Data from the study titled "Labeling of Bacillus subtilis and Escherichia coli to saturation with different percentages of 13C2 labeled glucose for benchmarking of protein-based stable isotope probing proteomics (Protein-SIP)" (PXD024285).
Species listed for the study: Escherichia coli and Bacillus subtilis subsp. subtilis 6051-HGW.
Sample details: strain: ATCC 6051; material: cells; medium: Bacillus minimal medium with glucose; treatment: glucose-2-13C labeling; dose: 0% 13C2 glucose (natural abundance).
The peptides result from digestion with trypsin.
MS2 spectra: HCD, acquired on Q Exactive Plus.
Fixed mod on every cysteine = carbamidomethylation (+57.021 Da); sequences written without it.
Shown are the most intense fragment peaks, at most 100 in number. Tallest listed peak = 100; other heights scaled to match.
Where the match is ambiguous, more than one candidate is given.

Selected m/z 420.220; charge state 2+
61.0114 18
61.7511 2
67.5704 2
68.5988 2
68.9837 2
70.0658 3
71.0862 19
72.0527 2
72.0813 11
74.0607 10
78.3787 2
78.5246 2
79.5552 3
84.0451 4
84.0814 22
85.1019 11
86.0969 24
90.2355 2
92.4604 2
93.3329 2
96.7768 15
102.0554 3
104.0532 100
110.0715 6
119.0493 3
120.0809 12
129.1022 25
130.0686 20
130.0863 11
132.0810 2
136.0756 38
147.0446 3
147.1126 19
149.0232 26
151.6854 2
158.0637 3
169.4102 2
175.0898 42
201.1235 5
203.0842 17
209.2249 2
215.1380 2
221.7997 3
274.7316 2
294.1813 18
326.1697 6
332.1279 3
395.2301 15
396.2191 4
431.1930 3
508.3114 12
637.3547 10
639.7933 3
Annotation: {"imm M": 104.05, "a2": 175.09, "y1-H2O": 129.10, "imm L/I": 86.10, "imm K-NH3": 84.08, "y1": 147.11, "y2": 294.18, "b2": 203.08, "y3": 395.23, "imm F": 120.08, "y4": 508.31, "y1-NH3": 130.09, "imm T": 74.06, "y5": 637.35, "imm E-H2O": 84.05, "imm E": 102.06, "b3": 332.13, "int IT": 215.14}
Rank 1: MAEITFK
Confidence in the match: 0.95
Mods: none
Bonds covered: 5 of 6
Protein's organism: Bacillus subtilis
Observed mass: 838.425 Da
Order taken from the database: M1-A2